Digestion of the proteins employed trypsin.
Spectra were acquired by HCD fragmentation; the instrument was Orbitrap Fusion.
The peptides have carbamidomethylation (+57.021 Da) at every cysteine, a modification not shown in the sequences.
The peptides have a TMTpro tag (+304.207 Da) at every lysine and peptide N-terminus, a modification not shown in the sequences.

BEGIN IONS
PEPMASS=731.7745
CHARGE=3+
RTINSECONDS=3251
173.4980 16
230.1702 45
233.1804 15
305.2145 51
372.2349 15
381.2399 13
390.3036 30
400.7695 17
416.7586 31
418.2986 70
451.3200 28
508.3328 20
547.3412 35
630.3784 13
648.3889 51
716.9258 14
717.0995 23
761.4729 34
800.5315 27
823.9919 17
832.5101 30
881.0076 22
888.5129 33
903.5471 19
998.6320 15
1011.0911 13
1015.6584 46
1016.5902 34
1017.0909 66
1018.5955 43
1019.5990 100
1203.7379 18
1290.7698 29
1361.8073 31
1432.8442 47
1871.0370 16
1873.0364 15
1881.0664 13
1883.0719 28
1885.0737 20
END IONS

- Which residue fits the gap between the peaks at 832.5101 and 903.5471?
  The spacing comes out at 71.0370. That corresponds to alanine (A), residue mass 71.0371.

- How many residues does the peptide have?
  15 residues long.

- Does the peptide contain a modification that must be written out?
  No, none to report.

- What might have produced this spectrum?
  IETIAASSTPTPIRK (99%)

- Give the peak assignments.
  418.2986	b1
305.2145	tag ion
648.3889	b3
1432.8442	y11
1015.6584	y6
547.3412	b2
761.4729	b4
888.5129	y14(2+)
1361.8073	y10
832.5101	b5
390.3036	a1
1290.7698	y9
451.3200	y1
800.5315	y4-17
508.3328	y6(2+)
903.5471	b6
1203.7379	y8
823.9919	y13(2+)
400.7695	y4-17(2+)
998.6320	y6-17
716.9258	y11(2+)
630.3784	b3-18

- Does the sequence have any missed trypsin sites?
  1 left uncut: after R14.

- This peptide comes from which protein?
  Arf-GAP with GTPase, ANK repeat and PH domain-containing protein 3 (Agap3, A0A0G2K2D4), residues 351 to 365 (other genes whose proteins hold it: 1).